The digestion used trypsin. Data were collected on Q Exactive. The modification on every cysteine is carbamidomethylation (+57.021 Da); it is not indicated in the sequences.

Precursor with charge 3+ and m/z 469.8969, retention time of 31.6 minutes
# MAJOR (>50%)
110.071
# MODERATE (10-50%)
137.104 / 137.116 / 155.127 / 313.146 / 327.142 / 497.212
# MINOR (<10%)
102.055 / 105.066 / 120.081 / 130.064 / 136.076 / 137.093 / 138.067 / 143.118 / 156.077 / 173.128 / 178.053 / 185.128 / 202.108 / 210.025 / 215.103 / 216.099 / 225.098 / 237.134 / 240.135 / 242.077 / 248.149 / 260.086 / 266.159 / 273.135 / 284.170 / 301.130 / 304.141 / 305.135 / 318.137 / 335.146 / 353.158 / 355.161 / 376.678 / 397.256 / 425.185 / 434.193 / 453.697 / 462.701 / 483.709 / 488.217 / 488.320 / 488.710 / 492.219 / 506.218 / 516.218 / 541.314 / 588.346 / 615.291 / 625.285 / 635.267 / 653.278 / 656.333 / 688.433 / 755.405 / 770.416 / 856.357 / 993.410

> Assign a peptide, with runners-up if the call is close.
HSQYHVDGSLEK(+8) - 0.99

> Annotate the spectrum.
102.055 → imm(E)
110.071 → imm(H)
136.076 → imm(Y)
137.116 → y1-H2O
155.127 → y1
215.103 → int(VD)
216.099 → int(SQ)
225.098 → b2
237.134 → int(HV)
242.077 → int(DGS-H2O)
260.086 → int(DGS)
266.159 → y2-H2O
273.135 → int(YH-CO)
284.170 → y2
301.130 → int(YH)
318.137 → b5-H2O++
327.142 → b5++
335.146 → b3-H2O
353.158 → b3
376.678 → b6++
397.256 → y3
425.185 → b7-H2O++
434.193 → b7++
453.697 → b8-H2O++
462.701 → b8++
497.212 → b9-H2O++
506.218 → b9++
516.218 → b4
541.314 → y5
625.285 → a5
635.267 → b5-H2O
653.278 → b5
656.333 → y6
755.405 → y7
993.410 → b9-H2O

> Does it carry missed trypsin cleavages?
No.

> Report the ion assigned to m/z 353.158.
Peak at m/z 353.158, assigned b3: the first 3 residues (HSQ), charge 1+.